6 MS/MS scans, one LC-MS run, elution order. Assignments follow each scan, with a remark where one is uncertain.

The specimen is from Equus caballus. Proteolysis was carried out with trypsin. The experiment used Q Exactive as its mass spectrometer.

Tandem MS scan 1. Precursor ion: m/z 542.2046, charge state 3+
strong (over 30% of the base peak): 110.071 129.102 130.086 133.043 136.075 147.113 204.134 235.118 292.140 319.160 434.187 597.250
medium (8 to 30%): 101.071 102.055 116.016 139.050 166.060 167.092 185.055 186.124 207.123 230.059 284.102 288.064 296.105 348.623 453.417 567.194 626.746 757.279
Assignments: 147.113 y1 +K, 204.134 y2 +G, 319.160 y3 +D, 434.187 y4 +D, 597.250 y5 +Y, 757.279 y6 +C(cam), 626.746 y10^2+, 567.194 b4, 284.102 b4^2+, 348.623 b5^2+ +E, 129.102 y1-18, 130.086 y1-17, 186.124 y2-18, 133.043 a1, 292.140 PH(cam) internal, 102.055 imm(E), 110.071 imm(H), 136.075 imm(Y)
Top candidate: C(cam)DPH(cam)EATC(cam)YDDGK (confidence 55%); or (cam)-C(cam)DPHEATC(cam)YDDGK (confidence 15%)
The peaks do not settle the modification site.

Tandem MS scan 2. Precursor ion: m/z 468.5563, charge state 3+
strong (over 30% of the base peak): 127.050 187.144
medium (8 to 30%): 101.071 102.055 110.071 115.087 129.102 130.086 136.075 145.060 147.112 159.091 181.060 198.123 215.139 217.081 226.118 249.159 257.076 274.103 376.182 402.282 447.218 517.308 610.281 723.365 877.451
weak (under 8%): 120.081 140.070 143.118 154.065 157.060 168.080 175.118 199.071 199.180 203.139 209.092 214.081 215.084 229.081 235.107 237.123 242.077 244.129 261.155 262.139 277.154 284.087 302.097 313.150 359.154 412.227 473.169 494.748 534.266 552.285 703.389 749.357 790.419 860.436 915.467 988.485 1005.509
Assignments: 147.112 y1 +K, 402.282 y3 +RV, 517.308 y4 +D, 703.389 y5 +W, 790.419 y6 +S, 877.451 y7 +S, 1005.509 y8 +Q, 302.097 b3 +GDE, 129.102 y1-18, 130.086 y1-17, 988.485 y8-17, 494.748 y8-17^2+, 284.087 b3-18, 145.060 a2, 274.103 a3, 313.150 PQS internal, 101.071 imm(Q), 102.055 imm(E), 159.091 imm(W)
Top candidate: GDEPQSSWDRVK (confidence 99%)
Calculated monoisotopic mass: 1402.6477 Da | Share of listed intensity explained: 34% | Bond coverage: 8 of 11 | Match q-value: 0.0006 | Species: Equus caballus | Peptide ends: one end was not made by the enzyme

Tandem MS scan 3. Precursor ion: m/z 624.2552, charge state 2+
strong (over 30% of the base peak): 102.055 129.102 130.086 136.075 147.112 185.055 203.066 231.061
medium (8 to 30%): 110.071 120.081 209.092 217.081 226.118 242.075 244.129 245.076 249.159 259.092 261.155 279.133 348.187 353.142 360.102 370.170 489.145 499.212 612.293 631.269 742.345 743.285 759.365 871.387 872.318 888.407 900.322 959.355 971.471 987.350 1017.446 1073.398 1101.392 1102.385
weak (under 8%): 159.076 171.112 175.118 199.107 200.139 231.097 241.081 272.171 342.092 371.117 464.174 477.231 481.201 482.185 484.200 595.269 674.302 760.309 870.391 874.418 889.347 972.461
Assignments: 147.112 y1 +K, 261.155 y2 +N, 348.187 y3 +S, 499.212 y4 +E(na), 612.293 y5 +I, 759.365 y6 +F, 888.407 y7 +E, 1017.446 y8 +E, 231.061 b2 +DD, 360.102 b3 +E, 489.145 b4 +E, 900.322 b7 +FIE(na), 987.350 b8 +S, 1101.392 b9 +N, 129.102 y1-18, 130.086 y1-17, 244.129 y2-17, 481.201 y4-18, 482.185 y4-17, 595.269 y5-17, 870.391 y7-18, 871.387 y7-17, 342.092 b3-18, 203.066 a2, 959.355 a8, 1073.398 a9, 217.081 DE-28 internal, 231.097 EE-28 internal, 241.081 EE-18 internal, 245.076 DE internal, 259.092 EE internal, 102.055 imm(E), 120.081 imm(F)
Top candidate: DDEEFIESNK plus a sodium ion in place of a proton (+21.982 Da), site not determined (confidence 90%)
Species: Equus caballus

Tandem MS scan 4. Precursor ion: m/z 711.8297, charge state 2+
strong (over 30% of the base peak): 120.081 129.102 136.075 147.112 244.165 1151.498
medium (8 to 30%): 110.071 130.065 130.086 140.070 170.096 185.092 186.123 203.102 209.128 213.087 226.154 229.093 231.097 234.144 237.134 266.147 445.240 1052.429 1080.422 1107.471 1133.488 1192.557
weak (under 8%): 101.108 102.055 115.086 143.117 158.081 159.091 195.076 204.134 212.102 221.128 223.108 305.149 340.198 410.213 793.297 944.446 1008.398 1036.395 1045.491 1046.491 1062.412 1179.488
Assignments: 147.112 y1 +K, 244.165 y2 +P, 944.446 y7, 1045.491 y8 +T, 1192.557 y9 +F, 231.097 b2 +ET, 793.297 b6, 1080.422 b8 +WT, 1179.488 b9 +V, 129.102 y1-18, 130.086 y1-17, 226.154 y2-18, 213.087 b2-18, 1062.412 b8-18, 102.055 a1, 203.102 a2, 1052.429 a8, 1151.498 a9, 101.108 imm(K), 120.081 imm(F), 136.075 imm(Y), 159.091 imm(W), 1046.491 y8 M+1
Top candidate: ETFTYEWTVPK, carrying a sodium ion in place of a proton (+21.982 Da) at an undetermined site (confidence 90%)
Species: Equus caballus

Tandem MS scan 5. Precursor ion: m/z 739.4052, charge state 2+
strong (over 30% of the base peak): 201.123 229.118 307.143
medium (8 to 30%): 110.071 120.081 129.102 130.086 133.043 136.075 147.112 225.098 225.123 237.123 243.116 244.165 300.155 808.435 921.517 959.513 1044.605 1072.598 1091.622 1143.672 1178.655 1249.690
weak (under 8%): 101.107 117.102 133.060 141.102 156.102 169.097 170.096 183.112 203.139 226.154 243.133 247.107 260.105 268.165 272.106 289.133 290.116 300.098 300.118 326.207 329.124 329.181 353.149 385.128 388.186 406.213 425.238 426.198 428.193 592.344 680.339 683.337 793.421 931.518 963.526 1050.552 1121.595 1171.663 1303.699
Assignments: no assignments
Top candidate: not identified

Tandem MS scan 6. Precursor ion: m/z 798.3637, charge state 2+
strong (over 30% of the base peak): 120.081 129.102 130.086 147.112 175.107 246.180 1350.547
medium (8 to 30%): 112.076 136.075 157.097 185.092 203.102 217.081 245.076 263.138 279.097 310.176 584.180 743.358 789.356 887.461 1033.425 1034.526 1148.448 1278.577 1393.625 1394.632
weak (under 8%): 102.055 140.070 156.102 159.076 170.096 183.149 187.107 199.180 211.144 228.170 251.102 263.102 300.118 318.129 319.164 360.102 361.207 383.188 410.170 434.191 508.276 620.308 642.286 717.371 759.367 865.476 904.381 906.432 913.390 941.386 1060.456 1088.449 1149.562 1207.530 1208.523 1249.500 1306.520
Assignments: 147.112 y1 +K, 246.180 y2 +V, 361.207 y3 +D, 508.276 y4 +F, 865.476 y7 +PLF, 1149.562 y9 +D(na)F, 1393.625 y11 +DE, 203.102 b2 +TT, 318.129 b3 +D, 584.180 b5 +ED(na), 941.386 b8 +FPL, 1088.449 b9 +F, 1350.547 b11 +FD, 129.102 y1-18, 130.086 y1-17, 228.170 y2-18, 185.092 b2-18, 300.118 b3-18, 175.107 a2, 913.390 a8, 1060.456 a9, 789.356 precursor-18^2+, 183.149 PL-28 internal, 211.144 PL internal, 217.081 TD internal, 245.076 DE internal, 263.102 FD internal, 410.170 FFD internal, 620.308 PLFFD internal, 102.055 imm(E), 120.081 imm(F), 1394.632 y11 M+1
Top candidate: TTDEDFPLFFDVK, carrying a sodium ion in place of a proton (+21.982 Da) at an undetermined site (confidence 90%)
Species: Equus caballus